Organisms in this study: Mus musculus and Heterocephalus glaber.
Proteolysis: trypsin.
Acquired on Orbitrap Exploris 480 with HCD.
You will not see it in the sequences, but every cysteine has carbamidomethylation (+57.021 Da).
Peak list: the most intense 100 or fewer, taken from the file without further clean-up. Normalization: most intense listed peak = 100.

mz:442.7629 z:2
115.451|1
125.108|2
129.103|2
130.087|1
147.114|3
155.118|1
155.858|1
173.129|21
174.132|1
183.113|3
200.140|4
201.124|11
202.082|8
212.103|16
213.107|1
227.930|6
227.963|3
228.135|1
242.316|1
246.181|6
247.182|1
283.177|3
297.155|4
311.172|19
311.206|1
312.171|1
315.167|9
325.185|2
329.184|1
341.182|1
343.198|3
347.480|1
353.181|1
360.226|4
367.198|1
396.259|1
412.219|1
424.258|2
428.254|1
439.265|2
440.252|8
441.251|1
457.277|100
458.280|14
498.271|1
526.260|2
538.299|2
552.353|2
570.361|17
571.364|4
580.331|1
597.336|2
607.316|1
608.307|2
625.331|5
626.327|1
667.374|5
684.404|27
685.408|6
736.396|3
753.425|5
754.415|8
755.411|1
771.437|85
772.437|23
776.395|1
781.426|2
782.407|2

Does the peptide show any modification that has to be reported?
None.

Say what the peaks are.
147.114,y1 +K
246.181,y2 +V
360.226,y3 +N
457.277,y4 +P
570.361,y5 +L
684.404,y6 +N
771.437,y7 +S
201.124,b2 +IS
315.167,b3 +N
428.254,b4 +L
129.103,y1-H2O
130.087,y1-NH3
343.198,y3-NH3
439.265,y4-H2O
440.252,y4-NH3
667.374,y6-NH3
753.425,y7-H2O
754.415,y7-NH3
183.113,b2-H2O
297.155,b3-H2O
173.129,a2
200.140,int. NL-CO
202.082,int. SN
212.103,int. PN
228.135,int. NL
311.172,int. PNV
325.185,int. NLP
412.219,int. SNLP
424.258,int. LPNV
174.132,a2 isotope
213.107,int. PN isotope
247.182,y2 isotope
441.251,y4-NH3 isotope
458.280,y4 isotope
571.364,y5 isotope
685.408,y6 isotope
755.411,y7-NH3 isotope
772.437,y7 isotope

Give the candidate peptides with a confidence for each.
ISNLPNVK
Est. probability: 99%